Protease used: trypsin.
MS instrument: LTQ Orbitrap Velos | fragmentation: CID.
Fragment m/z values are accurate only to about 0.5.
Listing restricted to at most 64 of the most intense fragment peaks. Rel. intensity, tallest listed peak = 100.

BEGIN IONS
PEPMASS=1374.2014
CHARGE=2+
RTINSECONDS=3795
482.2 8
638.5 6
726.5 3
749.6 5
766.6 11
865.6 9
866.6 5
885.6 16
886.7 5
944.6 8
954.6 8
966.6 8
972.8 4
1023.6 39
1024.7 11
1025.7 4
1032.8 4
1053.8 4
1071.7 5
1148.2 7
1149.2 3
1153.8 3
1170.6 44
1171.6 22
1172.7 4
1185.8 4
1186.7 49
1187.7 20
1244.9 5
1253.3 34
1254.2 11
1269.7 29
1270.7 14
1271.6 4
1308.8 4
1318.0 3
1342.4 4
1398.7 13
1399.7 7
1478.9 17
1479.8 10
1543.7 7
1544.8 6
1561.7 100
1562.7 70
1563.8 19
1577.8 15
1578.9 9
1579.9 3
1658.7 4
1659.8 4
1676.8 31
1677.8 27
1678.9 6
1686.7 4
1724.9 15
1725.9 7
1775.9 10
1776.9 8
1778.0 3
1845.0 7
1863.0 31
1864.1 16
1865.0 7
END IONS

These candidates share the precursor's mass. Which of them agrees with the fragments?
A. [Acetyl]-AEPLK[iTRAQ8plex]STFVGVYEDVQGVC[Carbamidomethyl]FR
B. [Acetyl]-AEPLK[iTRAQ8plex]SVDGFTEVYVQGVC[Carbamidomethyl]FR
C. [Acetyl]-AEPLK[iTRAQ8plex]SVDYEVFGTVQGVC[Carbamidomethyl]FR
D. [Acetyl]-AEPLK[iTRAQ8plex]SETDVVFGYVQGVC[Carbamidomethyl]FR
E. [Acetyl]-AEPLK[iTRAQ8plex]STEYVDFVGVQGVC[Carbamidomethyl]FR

Choice C, [Acetyl]-AEPLK[iTRAQ8plex]SVDYEVFGTVQGVC[Carbamidomethyl]FR. Matched b and y ion counts: 11 for A, 15 for B, 23 for C, 11 for D and 12 for E.

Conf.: 99%
Ion assignments: 482.2 = y3 | 638.5 = y5 | 766.6 = y6 | 865.6 = y7 | 866.6 = y7 13C | 885.6 = b5 | 886.7 = b5 13C | 944.6 = a6 | 954.6 = b6-H2O | 966.6 = y8 | 972.8 = b6 | 1023.6 = y9 | 1024.7 = y9 13C | 1053.8 = b7-H2O | 1071.7 = b7 | 1148.2 = y17^2 | 1170.6 = y10 | 1171.6 = y10 13C | 1186.7 = b8 | 1187.7 = b8 13C | 1253.3 = y19^2 | 1269.7 = y11 | 1270.7 = y11 13C | 1308.8 = y20-H2O^2 | 1398.7 = y12 | 1399.7 = y12 13C | 1478.9 = b10 | 1479.8 = b10 13C | 1543.7 = y13-H2O | 1561.7 = y13 | 1562.7 = y13 13C | 1577.8 = b11 | 1578.9 = b11 13C | 1658.7 = y14-H2O | 1676.8 = y14 | 1677.8 = y14 13C | 1724.9 = b12 | 1725.9 = b12 13C | 1775.9 = y15 | 1776.9 = y15 13C | 1845.0 = y16-H2O | 1863.0 = y16 | 1864.1 = y16 13C